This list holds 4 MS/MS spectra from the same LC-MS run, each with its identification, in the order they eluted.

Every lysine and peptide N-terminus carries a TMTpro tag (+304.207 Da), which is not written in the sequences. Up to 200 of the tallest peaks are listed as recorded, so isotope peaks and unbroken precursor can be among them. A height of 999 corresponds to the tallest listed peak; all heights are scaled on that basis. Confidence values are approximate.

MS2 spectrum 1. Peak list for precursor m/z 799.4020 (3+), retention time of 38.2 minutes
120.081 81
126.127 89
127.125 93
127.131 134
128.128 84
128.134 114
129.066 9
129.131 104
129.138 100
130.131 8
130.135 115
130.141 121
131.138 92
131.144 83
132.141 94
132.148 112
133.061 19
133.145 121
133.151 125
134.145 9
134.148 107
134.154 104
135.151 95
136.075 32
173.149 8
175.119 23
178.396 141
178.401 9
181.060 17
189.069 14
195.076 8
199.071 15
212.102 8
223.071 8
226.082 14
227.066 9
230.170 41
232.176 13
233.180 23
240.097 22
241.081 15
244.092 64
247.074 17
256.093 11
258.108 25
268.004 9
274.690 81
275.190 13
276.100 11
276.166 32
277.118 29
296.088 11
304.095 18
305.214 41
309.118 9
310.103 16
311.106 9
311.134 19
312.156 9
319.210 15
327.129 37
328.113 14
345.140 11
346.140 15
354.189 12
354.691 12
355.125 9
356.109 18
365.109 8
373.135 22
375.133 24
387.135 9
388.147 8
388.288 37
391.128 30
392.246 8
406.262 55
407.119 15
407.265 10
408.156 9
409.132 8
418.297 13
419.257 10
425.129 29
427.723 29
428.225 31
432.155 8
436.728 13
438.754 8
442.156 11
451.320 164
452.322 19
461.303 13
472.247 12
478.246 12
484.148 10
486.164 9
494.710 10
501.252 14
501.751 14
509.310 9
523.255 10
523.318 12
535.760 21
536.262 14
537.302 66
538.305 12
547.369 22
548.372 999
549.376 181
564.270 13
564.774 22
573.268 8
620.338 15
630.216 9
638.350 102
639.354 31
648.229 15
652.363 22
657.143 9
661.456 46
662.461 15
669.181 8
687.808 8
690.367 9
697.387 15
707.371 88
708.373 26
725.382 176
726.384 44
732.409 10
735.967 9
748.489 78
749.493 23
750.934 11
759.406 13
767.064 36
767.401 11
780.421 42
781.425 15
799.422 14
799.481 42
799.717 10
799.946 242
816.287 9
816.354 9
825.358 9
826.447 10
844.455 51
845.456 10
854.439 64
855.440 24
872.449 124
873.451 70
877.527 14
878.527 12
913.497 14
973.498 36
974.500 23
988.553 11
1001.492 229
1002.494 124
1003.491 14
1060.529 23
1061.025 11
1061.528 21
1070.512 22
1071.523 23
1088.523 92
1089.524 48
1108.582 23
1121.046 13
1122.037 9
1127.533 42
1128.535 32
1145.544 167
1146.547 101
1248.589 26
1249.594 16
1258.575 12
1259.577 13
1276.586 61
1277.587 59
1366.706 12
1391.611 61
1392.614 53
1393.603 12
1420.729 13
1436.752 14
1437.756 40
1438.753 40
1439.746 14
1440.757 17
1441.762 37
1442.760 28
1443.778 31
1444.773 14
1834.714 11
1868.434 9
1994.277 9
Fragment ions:
| m/z | ion |
|---|---|
| 451.32 | y_1 |
| 548.37 | y_2 |
| 274.69 | y_2 2+ |
| 661.46 | y_3 |
| 748.49 | y_4 |
| 877.53 | y_5 |
| 406.26 | b_1 |
| 537.30 | b_2 |
| 638.35 | b_3 |
| 725.38 | b_4 |
| 872.45 | b_5 |
| 1001.49 | b_6 |
| 1088.52 | b_7 |
| 1145.54 | b_8 |
| 1276.59 | b_9 |
| 1391.61 | b_10 |
| 620.34 | b_3-H2O |
| 707.37 | b_4-H2O |
| 854.44 | b_5-H2O |
| 1070.51 | b_7-H2O |
| 1127.53 | b_8-H2O |
| 1258.58 | b_9-H2O |
| 509.31 | a_2 |
| 697.39 | a_4 |
| 844.46 | a_5 |
| 973.50 | a_6 |
| 1060.53 | a_7 |
| 1248.59 | a_9 |
| 189.07 | int(GM) |
| 240.10 | int(QE-H2O) |
| 244.09 | int(DQ) |
| 247.07 | int(MD) |
| 258.11 | int(QE) |
| 276.10 | int(SGM) |
| 277.12 | int(FE) |
| 304.10 | int(GMD) |
| 327.13 | int(QES-H2O) |
| 345.14 | int(QES) |
| 355.13 | int(DQE-H2O) |
| 373.14 | int(DQE) |
| 375.13 | int(MDQ) |
| 391.13 | int(SGMD) |
| 432.16 | int(GMDQ) |
| 120.08 | immonium F |
| 305.21 | whole tag |
| 126.13 | reporter ion |
| 127.13 | reporter ion |
| 127.13 | reporter ion |
| 128.13 | reporter ion |
| 128.13 | reporter ion |
| 129.13 | reporter ion |
| 129.14 | reporter ion |
| 130.13 | reporter ion |
| 130.14 | reporter ion |
| 130.14 | reporter ion |
| 131.14 | reporter ion |
| 131.14 | reporter ion |
| 132.14 | reporter ion |
| 132.15 | reporter ion |
| 133.15 | reporter ion |
| 133.15 | reporter ion |
| 134.15 | reporter ion |
| 134.15 | reporter ion |
| 134.15 | reporter ion |
| 135.15 | reporter ion |
| 275.19 | y_2 2+ isotope |
| 407.27 | b_1 isotope |
| 452.32 | y_1 isotope |
| 538.31 | b_2 isotope |
| 549.38 | y_2 isotope |
| 639.35 | b_3 isotope |
| 662.46 | y_3 isotope |
| 708.37 | b_4-H2O isotope |
| 726.38 | b_4 isotope |
| 749.49 | y_4 isotope |
| 845.46 | a_5 isotope |
| 855.44 | b_5-H2O isotope |
| 873.45 | b_5 isotope |
| 878.53 | y_5 isotope |
| 974.50 | a_6 isotope |
| 1002.49 | b_6 isotope |
| 1003.49 | b_6 2nd isotope |
| 1061.53 | a_7 isotope |
| 1071.52 | b_7-H2O isotope |
| 1089.52 | b_7 isotope |
| 1128.54 | b_8-H2O isotope |
| 1146.55 | b_8 isotope |
| 1249.59 | a_9 isotope |
| 1259.58 | b_9-H2O isotope |
| 1277.59 | b_9 isotope |
| 1392.61 | b_10 isotope |
Plausible peptides:
1. TMTSFESGMDQESLPK [0.99]
Modifications: only the fixed ones
Share of listed intensity explained: 75%
Bond coverage: 15 of 15

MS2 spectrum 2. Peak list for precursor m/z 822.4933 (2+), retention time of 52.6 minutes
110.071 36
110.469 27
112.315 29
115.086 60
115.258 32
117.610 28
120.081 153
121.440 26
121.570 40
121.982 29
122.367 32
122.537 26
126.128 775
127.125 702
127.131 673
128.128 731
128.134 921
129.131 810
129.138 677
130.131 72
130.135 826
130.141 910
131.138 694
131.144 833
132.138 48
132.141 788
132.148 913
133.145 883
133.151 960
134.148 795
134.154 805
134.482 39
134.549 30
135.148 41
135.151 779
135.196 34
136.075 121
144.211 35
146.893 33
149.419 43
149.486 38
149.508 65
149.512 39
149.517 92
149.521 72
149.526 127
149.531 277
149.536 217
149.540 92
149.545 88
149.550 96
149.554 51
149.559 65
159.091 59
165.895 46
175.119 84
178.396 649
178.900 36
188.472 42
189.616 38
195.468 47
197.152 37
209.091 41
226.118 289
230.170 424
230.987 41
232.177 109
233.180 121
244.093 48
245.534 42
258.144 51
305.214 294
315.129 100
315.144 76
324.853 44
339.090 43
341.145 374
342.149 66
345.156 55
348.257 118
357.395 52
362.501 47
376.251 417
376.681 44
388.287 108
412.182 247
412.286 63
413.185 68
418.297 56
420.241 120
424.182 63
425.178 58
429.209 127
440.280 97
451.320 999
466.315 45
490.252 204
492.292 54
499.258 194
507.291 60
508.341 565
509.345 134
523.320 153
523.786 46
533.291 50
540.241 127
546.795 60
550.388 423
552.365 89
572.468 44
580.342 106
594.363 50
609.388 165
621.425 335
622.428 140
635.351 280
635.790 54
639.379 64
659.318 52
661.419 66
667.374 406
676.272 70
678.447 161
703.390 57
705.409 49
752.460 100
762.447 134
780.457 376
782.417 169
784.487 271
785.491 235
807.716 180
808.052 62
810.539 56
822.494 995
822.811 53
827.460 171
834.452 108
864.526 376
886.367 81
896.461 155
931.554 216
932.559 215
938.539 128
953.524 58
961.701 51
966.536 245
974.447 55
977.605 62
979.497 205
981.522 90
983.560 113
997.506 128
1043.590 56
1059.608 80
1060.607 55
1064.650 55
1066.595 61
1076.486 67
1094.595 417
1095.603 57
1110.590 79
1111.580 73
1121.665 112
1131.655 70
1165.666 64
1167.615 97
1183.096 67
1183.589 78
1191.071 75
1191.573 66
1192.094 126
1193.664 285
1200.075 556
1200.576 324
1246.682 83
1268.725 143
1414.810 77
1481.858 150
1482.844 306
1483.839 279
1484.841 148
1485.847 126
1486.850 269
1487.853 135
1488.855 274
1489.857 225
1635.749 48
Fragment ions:
| m/z | ion |
|---|---|
| 451.32 | y_1 |
| 550.39 | y_2 |
| 678.45 | y_3 |
| 864.53 | y_4 |
| 977.61 | y_5 |
| 1064.65 | y_6 |
| 1121.67 | y_7 |
| 1268.73 | y_8 |
| 376.25 | b_1 |
| 523.32 | b_2 |
| 580.34 | b_3 |
| 667.37 | b_4 |
| 780.46 | b_5 |
| 966.54 | b_6 |
| 1094.60 | b_7 |
| 1193.66 | b_8 |
| 661.42 | y_3-NH3 |
| 762.45 | b_5-H2O |
| 348.26 | a_1 |
| 639.38 | a_4 |
| 752.46 | a_5 |
| 938.54 | a_6 |
| 1066.60 | a_7 |
| 1165.67 | a_8 |
| 822.49 | parent 2+ |
| 258.14 | int(GSI) |
| 120.08 | immonium F |
| 159.09 | immonium W |
| 305.21 | whole tag |
| 126.13 | reporter ion |
| 127.13 | reporter ion |
| 127.13 | reporter ion |
| 128.13 | reporter ion |
| 128.13 | reporter ion |
| 129.13 | reporter ion |
| 129.14 | reporter ion |
| 130.13 | reporter ion |
| 130.14 | reporter ion |
| 130.14 | reporter ion |
| 131.14 | reporter ion |
| 131.14 | reporter ion |
| 132.14 | reporter ion |
| 132.14 | reporter ion |
| 132.15 | reporter ion |
| 133.15 | reporter ion |
| 133.15 | reporter ion |
| 134.15 | reporter ion |
| 134.15 | reporter ion |
| 135.15 | reporter ion |
| 135.15 | reporter ion |
| 1095.60 | b_7 isotope |
Plausible peptides:
1. AFGSIWQVK [0.99]
Modifications: only the fixed ones
Share of listed intensity explained: 58%
Bond coverage: 8 of 8

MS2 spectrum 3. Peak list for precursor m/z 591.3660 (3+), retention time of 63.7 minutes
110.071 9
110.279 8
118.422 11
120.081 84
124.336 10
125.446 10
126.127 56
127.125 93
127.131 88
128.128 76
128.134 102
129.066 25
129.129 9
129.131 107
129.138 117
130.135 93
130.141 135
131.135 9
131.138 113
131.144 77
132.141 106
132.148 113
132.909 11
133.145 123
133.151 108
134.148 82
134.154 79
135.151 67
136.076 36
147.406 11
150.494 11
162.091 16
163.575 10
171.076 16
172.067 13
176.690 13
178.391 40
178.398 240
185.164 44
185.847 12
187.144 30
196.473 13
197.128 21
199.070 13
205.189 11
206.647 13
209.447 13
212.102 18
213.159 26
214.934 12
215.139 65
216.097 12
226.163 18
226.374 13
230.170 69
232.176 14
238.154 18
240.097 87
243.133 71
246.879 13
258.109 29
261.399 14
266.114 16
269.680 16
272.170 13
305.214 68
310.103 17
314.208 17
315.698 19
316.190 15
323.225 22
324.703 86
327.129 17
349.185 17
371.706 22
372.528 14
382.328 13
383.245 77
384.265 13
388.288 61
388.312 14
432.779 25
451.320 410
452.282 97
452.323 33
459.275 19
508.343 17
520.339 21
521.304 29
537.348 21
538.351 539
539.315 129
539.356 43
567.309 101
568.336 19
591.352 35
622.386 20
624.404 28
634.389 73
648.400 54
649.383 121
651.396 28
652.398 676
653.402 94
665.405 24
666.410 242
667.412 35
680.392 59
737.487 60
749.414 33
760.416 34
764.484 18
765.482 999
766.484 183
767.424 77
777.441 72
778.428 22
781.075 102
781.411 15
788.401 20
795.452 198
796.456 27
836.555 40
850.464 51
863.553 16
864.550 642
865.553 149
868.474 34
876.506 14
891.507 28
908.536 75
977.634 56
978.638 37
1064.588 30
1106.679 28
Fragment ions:
| m/z | ion |
|---|---|
| 451.32 | y_1 |
| 226.16 | y_1 2+ |
| 538.35 | y_2 |
| 269.68 | y_2 2+ |
| 666.41 | y_3 |
| 795.45 | y_4 |
| 908.54 | y_5 |
| 452.28 | b_1 |
| 539.32 | b_2 |
| 652.40 | b_3 |
| 765.48 | b_4 |
| 864.55 | b_5 |
| 977.63 | b_6 |
| 1106.68 | b_7 |
| 520.34 | y_2-H2O |
| 648.40 | y_3-H2O |
| 649.38 | y_3-NH3 |
| 324.70 | y_3-H2O 2+ |
| 777.44 | y_4-H2O |
| 778.43 | y_4-NH3 |
| 891.51 | y_5-NH3 |
| 521.30 | b_2-H2O |
| 634.39 | b_3-H2O |
| 624.40 | a_3 |
| 737.49 | a_4 |
| 836.56 | a_5 |
| 185.16 | int(LV-CO) |
| 213.16 | int(LV) |
| 215.14 | int(IE-CO) |
| 216.10 | int(QS) |
| 240.10 | int(EQ-H2O) |
| 243.13 | int(IE) |
| 258.11 | int(EQ) |
| 314.21 | int(SLL) |
| 120.08 | immonium F |
| 305.21 | whole tag |
| 126.13 | reporter ion |
| 127.13 | reporter ion |
| 127.13 | reporter ion |
| 128.13 | reporter ion |
| 128.13 | reporter ion |
| 129.13 | reporter ion |
| 129.13 | reporter ion |
| 129.14 | reporter ion |
| 130.14 | reporter ion |
| 130.14 | reporter ion |
| 131.14 | reporter ion |
| 131.14 | reporter ion |
| 131.14 | reporter ion |
| 132.14 | reporter ion |
| 132.15 | reporter ion |
| 133.15 | reporter ion |
| 133.15 | reporter ion |
| 134.15 | reporter ion |
| 134.15 | reporter ion |
| 135.15 | reporter ion |
| 452.32 | y_1 isotope |
| 539.36 | y_2 isotope |
| 653.40 | b_3 isotope |
| 667.41 | y_3 isotope |
| 766.48 | b_4 isotope |
| 796.46 | y_4 isotope |
| 865.55 | b_5 isotope |
| 978.64 | b_6 isotope |
Plausible peptides:
1. FSLLVIEQSK [0.99]
Modifications: only the fixed ones
Share of listed intensity explained: 80%
Bond coverage: 9 of 9

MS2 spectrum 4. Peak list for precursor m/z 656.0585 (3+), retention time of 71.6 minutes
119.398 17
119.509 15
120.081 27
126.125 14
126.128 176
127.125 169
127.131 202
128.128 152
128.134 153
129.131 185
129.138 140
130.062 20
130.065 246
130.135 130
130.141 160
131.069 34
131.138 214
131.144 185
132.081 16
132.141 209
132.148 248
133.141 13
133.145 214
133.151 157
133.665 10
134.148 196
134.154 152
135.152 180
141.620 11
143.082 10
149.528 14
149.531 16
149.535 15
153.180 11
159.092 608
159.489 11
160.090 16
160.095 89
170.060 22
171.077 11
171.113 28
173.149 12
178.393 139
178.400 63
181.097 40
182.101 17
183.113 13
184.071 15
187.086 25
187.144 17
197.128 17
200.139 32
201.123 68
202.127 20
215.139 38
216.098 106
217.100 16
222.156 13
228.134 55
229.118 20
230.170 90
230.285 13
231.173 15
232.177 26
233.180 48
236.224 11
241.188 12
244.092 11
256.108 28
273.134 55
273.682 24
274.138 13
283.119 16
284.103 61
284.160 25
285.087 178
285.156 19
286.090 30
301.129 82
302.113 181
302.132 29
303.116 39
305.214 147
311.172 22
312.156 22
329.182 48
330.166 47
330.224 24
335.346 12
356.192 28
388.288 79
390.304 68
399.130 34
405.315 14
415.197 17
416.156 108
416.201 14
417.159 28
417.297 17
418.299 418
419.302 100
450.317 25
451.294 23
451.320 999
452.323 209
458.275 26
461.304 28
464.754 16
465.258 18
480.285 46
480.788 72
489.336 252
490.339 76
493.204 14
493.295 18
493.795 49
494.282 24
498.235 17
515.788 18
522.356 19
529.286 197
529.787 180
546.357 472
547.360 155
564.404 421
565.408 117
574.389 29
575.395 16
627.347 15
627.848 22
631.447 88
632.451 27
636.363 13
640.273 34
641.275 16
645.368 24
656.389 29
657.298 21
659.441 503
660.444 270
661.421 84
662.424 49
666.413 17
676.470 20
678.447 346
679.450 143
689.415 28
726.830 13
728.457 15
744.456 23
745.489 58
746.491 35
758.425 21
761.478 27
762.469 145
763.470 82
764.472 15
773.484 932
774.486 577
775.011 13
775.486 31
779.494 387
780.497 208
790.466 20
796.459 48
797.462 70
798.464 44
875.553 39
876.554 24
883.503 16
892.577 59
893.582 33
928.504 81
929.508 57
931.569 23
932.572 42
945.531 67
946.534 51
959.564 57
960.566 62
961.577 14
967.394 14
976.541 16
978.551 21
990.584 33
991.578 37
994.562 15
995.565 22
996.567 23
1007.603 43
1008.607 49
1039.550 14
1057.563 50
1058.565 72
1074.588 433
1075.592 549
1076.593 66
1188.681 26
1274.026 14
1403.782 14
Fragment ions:
| m/z | ion |
|---|---|
| 451.32 | y_1 |
| 564.40 | y_2 |
| 678.45 | y_3 |
| 779.49 | y_4 |
| 892.58 | y_5 |
| 1007.60 | y_6 |
| 418.30 | b_1 |
| 489.34 | b_2 |
| 546.36 | b_3 |
| 659.44 | b_4 |
| 773.48 | b_5 |
| 959.56 | b_6 |
| 1074.59 | b_7 |
| 661.42 | y_3-NH3 |
| 761.48 | y_4-H2O |
| 762.47 | y_4-NH3 |
| 875.55 | y_5-NH3 |
| 990.58 | y_6-NH3 |
| 645.37 | y_8-H2O 2+ |
| 1403.78 | y_9-NH3 |
| 1057.56 | b_7-NH3 |
| 390.30 | a_1 |
| 631.45 | a_4 |
| 745.49 | a_5 |
| 931.57 | a_6 |
| 171.11 | int(GL) |
| 187.14 | int(IT-CO) |
| 197.13 | int(IT-H2O) |
| 200.14 | int(LN-CO) |
| 201.12 | int(DI-CO) |
| 215.14 | int(IT) |
| 216.10 | int(TN) |
| 228.13 | int(LN) |
| 229.12 | int(DI) |
| 273.13 | int(NW-CO) |
| 285.16 | int(GLN) |
| 301.13 | int(NW) |
| 302.11 | int(WD) |
| 311.17 | int(ITN-H2O) |
| 312.16 | int(DIT-H2O) |
| 329.18 | int(ITN) |
| 330.17 | int(DIT) |
| 356.19 | int(AGLN) |
| 415.20 | int(WDI) |
| 416.16 | int(NWD) |
| 159.09 | immonium W |
| 305.21 | whole tag |
| 126.13 | reporter ion |
| 126.13 | reporter ion |
| 127.13 | reporter ion |
| 127.13 | reporter ion |
| 128.13 | reporter ion |
| 128.13 | reporter ion |
| 129.13 | reporter ion |
| 129.14 | reporter ion |
| 130.14 | reporter ion |
| 130.14 | reporter ion |
| 131.14 | reporter ion |
| 131.14 | reporter ion |
| 132.14 | reporter ion |
| 132.15 | reporter ion |
| 133.14 | reporter ion |
| 133.15 | reporter ion |
| 133.15 | reporter ion |
| 134.15 | reporter ion |
| 134.15 | reporter ion |
| 135.15 | reporter ion |
| 160.10 | immonium W isotope |
| 202.13 | int(DI-CO) isotope |
| 217.10 | int(TN) isotope |
| 274.14 | int(NW-CO) isotope |
| 302.13 | int(NW) isotope |
| 303.12 | int(WD) isotope |
| 417.16 | int(NWD) isotope |
| 419.30 | b_1 isotope |
| 452.32 | y_1 isotope |
| 490.34 | b_2 isotope |
| 547.36 | b_3 isotope |
| 565.41 | y_2 isotope |
| 632.45 | a_4 isotope |
| 660.44 | b_4 isotope |
| 662.42 | y_3-NH3 isotope |
| 679.45 | y_3 isotope |
| 746.49 | a_5 isotope |
| 763.47 | y_4-NH3 isotope |
| 764.47 | y_4-NH3 2nd isotope |
| 774.49 | b_5 isotope |
| 775.49 | b_5 2nd isotope |
| 780.50 | y_4 isotope |
| 876.55 | y_5-NH3 isotope |
| 893.58 | y_5 isotope |
| 960.57 | b_6 isotope |
| 961.58 | b_6 2nd isotope |
| 1008.61 | y_6 isotope |
| 1075.59 | b_7 isotope |
| 1076.59 | b_7 2nd isotope |
Plausible peptides:
1. IAGLNWDITNLK [0.99]
Modifications: only the fixed ones
Share of listed intensity explained: 80%
Bond coverage: 11 of 11

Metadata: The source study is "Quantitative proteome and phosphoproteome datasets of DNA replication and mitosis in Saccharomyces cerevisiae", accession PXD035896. The sample was prepared from Saccharomyces cerevisiae. Recorded for this sample: strain: W303; material: cells; genotype: wild type; medium: YEPD (yeast extract, peptone, glucose); method: TMT isobaric labelling. Proteins were proteolysed with trypsin. Fragmentation | HCD.